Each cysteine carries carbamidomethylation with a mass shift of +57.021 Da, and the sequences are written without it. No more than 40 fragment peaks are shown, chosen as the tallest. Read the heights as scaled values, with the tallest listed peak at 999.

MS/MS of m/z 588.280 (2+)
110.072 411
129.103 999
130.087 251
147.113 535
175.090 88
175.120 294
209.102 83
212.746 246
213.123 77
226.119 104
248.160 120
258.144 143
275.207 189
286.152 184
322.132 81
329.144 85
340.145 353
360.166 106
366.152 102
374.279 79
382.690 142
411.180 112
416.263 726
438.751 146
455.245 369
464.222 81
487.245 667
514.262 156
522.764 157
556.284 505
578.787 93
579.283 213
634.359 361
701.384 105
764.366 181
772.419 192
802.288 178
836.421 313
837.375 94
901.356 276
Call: MAHAM[Oxidation]DEVKK
Match confidence: very high
Modified residues: oxidation on M5
Theoretical neutral mass: 1174.5475 Da
Explained intensity: 64%
Bonds covered: 7 of 9
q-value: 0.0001
Protein: KH domain-containing, RNA-binding, signal transduction-associated protein 1 (khdrbs1a, Q6NW56)
Residues: 157-166
Organism: Danio rerio
Observed mass: 1174.545 Da
Fragment assignments:
110.072 411 Imm-H
129.103 999 y1-H2O
130.087 251 y1-NH3
147.113 535 y1
175.090 88 a2
175.120 294 n/a
209.102 83 int AH
212.746 246 n/a
213.123 77 n/a
226.119 104 n/a
248.160 120 n/a
258.144 143 n/a
275.207 189 y2
286.152 184 n/a
322.132 81 b3-H2O
329.144 85 n/a
340.145 353 b3
360.166 106 n/a
366.152 102 n/a
374.279 79 y3
382.690 142 n/a
411.180 112 b4
416.263 726 n/a
438.751 146 n/a
455.245 369 y8-CH4SO++
464.222 81 n/a
487.245 667 y8++
514.262 156 n/a
522.764 157 y9++
556.284 505 p-CH4SO++
578.787 93 n/a
579.283 213 p-H2O++
634.359 361 n/a
701.384 105 y6-CH4SO
764.366 181 n/a
772.419 192 y7-CH4SO
802.288 178 b7
836.421 313 y7
837.375 94 n/a
901.356 276 b8

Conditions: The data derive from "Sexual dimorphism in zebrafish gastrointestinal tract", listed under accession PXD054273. Sample origin: Danio rerio. Sample conditions: material: gastrointestinal tract. The proteins were cleaved with trypsin. Acquired on Q Exactive HF with HCD.